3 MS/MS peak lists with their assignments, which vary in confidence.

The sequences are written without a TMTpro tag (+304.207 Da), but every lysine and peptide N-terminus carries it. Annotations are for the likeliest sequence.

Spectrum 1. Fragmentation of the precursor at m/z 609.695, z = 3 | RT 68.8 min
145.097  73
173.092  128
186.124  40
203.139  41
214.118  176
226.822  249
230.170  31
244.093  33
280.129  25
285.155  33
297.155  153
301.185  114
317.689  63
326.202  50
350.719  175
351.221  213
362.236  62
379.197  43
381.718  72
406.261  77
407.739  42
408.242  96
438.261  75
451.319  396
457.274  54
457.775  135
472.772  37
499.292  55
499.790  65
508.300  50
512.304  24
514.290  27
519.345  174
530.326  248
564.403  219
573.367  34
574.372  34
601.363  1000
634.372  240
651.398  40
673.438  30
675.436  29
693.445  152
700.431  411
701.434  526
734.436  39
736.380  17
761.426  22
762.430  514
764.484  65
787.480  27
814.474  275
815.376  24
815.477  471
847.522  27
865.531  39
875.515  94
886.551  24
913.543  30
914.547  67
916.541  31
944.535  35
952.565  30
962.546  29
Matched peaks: 406.261 -> b_1, 451.319 -> y_1, 519.345 -> b_2, 564.403 -> y_2, 634.372 -> b_3, 675.436 -> y_3-H2O, 693.445 -> y_3, 734.436 -> a_4, 762.430 -> b_4, 764.484 -> y_4, 847.522 -> y_5-H2O, 865.531 -> y_5, 875.515 -> b_5, 944.535 -> b_6-H2O, 952.565 -> y_6, 962.546 -> b_6
Putative peptide: TIDQLSTAELK (prob. 99%)
Monoisotopic mass: 1826.0646 Da; Share of listed intensity explained: 27%; Protein's organism: Bdellovibrio bacteriovorus; Observed mass: 1826.063 Da
Looks chimeric with: GPAAVNVTAI (2+), giving 203.139 -> y_2, 530.326 -> b_3, 601.363 -> b_4, 700.431 -> b_5, 814.474 -> b_6, 913.543 -> b_7

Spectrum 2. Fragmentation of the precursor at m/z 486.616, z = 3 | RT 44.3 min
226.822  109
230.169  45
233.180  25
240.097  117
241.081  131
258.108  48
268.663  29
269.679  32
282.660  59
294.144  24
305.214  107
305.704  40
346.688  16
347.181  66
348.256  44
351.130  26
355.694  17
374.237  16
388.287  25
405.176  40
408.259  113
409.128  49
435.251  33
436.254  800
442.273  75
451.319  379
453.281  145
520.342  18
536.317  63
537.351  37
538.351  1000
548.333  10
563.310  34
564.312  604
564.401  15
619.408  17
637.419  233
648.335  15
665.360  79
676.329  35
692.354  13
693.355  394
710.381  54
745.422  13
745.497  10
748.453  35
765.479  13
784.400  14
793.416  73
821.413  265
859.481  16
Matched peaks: 240.097 -> QE-H2O internal, 258.108 -> QE internal, 269.679 -> y_2++, 305.214 -> cleaved tag, 374.237 -> y_4-H2O++, 408.259 -> a_1, 436.254 -> b_1, 451.319 -> y_1, 520.342 -> y_2-H2O, 536.317 -> a_2, 538.351 -> y_2, 564.312 -> b_2, 619.408 -> y_3-H2O, 637.419 -> y_3, 665.360 -> a_3, 676.329 -> b_3-NH3, 693.355 -> b_3, 748.453 -> y_4-NH3, 765.479 -> y_4, 793.416 -> a_4, 821.413 -> b_4
Putative peptide: MQEQVSK (prob. 98%)
Monoisotopic mass: 1456.8205 Da; Share of listed intensity explained: 78%; Protein's organism: Bdellovibrio bacteriovorus; Observed mass: 1456.826 Da

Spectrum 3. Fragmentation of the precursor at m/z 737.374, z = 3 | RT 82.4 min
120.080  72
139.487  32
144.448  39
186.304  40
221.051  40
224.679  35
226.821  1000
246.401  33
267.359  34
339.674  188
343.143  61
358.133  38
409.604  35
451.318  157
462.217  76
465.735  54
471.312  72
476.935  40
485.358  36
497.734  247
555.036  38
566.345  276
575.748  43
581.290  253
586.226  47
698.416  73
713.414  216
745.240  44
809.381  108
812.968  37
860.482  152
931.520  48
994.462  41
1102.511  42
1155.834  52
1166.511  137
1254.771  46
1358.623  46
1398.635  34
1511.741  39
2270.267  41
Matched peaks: 120.080 -> immonium F, 343.143 -> PMN internal, 358.133 -> NAGD internal, 451.318 -> y_1, 566.345 -> y_2, 581.290 -> b_2, 586.226 -> PMNAGD internal, 713.414 -> y_3, 809.381 -> b_4, 860.482 -> y_4, 931.520 -> y_5, 994.462 -> b_6, 1102.511 -> b_8-CH4SO, 1166.511 -> b_8
Putative peptide: M[Oxidation]EPMNAGDLAFFDK (prob. 50%) / M[Oxidation]EPMNAGDIAFFDK (prob. 50%)
The I/L forms fit the peaks equally well.
Observed mass: 2209.100 Da

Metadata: The sample was obtained from Bdellovibrio bacteriovorus HD100. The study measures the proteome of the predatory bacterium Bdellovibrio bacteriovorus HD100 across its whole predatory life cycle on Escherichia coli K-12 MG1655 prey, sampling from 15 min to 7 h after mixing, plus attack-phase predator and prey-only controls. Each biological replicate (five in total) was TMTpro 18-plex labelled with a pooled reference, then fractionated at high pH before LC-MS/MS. Enzyme used for proteolysis: trypsin. The instrument in this experiment was Orbitrap Fusion Lumos.